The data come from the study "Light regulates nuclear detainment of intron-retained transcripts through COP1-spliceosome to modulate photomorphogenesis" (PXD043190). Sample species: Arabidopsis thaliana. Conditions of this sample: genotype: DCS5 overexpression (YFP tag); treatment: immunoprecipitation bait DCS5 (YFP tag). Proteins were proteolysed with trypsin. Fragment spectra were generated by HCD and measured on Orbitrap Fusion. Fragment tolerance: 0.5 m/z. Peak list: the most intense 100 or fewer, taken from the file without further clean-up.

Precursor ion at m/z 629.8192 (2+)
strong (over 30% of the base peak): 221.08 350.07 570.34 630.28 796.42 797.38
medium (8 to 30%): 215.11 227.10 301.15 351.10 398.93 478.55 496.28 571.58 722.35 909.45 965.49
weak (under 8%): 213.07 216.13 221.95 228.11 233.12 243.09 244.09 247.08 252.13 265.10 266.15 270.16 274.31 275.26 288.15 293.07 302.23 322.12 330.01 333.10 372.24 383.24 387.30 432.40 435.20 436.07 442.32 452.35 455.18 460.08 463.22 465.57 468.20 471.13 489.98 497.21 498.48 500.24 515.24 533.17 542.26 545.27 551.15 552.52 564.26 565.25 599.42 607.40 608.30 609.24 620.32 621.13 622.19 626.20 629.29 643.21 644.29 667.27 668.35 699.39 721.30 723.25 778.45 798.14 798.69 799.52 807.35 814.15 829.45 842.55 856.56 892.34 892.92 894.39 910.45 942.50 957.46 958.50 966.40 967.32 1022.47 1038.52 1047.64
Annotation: b2 (221.08), y3 (301.15), a3 (322.12), b3 (350.07), b3+i (351.10), y4 (372.24), y8^2 (398.93), a4 (435.20), b4 (463.22), b5-H2O (542.26), y6 (570.34), y7 (699.39), y8-H2O (778.45), y8 (796.42), y8+i (797.38), y9 (909.45), y9+i (910.45), y10 (1038.52)
Peptide call: GYEIPEPTAPGK (confidence 99%)
Theoretical neutral mass: 1257.6241 Da | Precursor error: -0.2 ppm | Matched intensity: 51% | Backbone bonds with an ion: 7 of 11 | Measured neutral mass: 1257.624 Da | Specificity: one end was not made by the enzyme | Order not fixed by the main ion series: G1-Y2, P7-T8, P10-K12